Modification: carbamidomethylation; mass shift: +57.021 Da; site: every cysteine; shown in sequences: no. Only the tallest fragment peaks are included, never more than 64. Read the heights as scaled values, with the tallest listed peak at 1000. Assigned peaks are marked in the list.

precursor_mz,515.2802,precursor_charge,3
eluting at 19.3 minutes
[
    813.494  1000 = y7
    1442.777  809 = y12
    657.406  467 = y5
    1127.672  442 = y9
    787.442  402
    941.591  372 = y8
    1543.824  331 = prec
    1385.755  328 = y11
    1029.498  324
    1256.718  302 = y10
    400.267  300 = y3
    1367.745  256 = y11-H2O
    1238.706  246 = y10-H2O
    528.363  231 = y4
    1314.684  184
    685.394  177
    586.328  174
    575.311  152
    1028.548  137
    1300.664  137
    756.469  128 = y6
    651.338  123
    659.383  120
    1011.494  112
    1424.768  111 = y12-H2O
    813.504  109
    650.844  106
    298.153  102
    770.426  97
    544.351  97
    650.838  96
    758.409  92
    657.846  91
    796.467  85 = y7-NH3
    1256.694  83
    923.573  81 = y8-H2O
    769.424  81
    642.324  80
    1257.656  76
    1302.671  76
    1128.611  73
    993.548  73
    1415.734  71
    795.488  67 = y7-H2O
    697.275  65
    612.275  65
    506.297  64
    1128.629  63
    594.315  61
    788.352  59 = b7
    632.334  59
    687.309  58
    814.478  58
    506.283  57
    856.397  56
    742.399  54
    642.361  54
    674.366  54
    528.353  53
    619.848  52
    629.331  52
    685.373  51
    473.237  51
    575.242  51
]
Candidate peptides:
#1 TGEEWKGVEKPRK | 0.99
PTMs: none | Calculated mass: 1542.8154 Da | Mass error: +2.2 ppm | Matched intensity: 55% | Cleavages seen: 10 of 12 | Source protein: Uncharacterized protein (D1632_15290, A0A3M7L829) | Taxon: Chryseobacterium nematophagum

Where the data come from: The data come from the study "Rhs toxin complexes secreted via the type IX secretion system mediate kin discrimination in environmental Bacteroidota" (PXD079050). The sample comes from Chryseobacterium nematophagum. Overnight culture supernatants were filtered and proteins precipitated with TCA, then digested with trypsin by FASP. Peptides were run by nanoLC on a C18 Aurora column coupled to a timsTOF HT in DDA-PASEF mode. Sample details: material: culture supernatant (secreted proteins); time: overnight culture; extract: TCA precipitation. Digestion was done with trypsin. Data were collected on timsTOF HT.